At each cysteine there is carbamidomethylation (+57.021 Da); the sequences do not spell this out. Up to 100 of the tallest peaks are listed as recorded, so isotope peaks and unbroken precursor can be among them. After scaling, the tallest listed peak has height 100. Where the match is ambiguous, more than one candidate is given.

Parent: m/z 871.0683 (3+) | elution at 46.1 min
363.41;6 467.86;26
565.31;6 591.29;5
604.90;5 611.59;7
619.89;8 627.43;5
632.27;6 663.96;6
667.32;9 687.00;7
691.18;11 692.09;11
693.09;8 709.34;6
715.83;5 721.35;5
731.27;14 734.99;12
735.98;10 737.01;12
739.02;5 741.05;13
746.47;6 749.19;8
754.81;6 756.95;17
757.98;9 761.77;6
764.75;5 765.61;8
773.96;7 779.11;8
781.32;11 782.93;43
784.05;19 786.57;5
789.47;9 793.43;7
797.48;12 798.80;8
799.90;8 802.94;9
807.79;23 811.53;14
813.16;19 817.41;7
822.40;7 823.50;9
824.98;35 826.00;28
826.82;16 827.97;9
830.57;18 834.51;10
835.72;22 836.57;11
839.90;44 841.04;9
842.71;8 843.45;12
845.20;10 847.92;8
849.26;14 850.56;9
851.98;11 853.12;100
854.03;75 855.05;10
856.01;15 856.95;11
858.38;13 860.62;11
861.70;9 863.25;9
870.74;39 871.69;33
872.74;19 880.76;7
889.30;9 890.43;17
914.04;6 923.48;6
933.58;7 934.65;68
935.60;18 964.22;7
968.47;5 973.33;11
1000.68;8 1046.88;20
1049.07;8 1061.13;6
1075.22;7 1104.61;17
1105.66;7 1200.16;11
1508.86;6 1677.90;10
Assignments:
565.31 → y5
709.34 → y7 +GS
934.65 → y9 +PQ
467.86 → y9^2+
1104.61 → y11 +GL
691.18 → y13^2+ +LY
849.26 → y16^2+ +DNS
973.33 → y18^2+ +TM[+15.9949]
1046.88 → y19^2+ +F
667.32 → b6
782.93 → b14^2+
663.96 → b12-H2O^2+
773.96 → b14-H2O^2+
830.57 → b15-H2O^2+
935.60 → y9 isotope
1105.66 → y11 isotope
Possible peptides:
#1 TSDSEFTM[+15.9949]DNSLYGLPQGSAFSLK 90%
Calculated monoisotopic mass: 2610.1796 Da
Bonds covered: 9 of 23
Order not shown by the fragments: T1-E5, T7-M8, D9-S11, L12-Y13, P16-Q17, G18-S19, A20-K24

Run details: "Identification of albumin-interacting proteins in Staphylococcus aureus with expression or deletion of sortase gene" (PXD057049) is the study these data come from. Species sampled: Staphylococcus aureus. The proteins had been digested by trypsin. Note that the data were acquired on LTQ Orbitrap Elite with CID fragmentation. Fragments were measured at unit resolution, so match them within 0.5 m/z.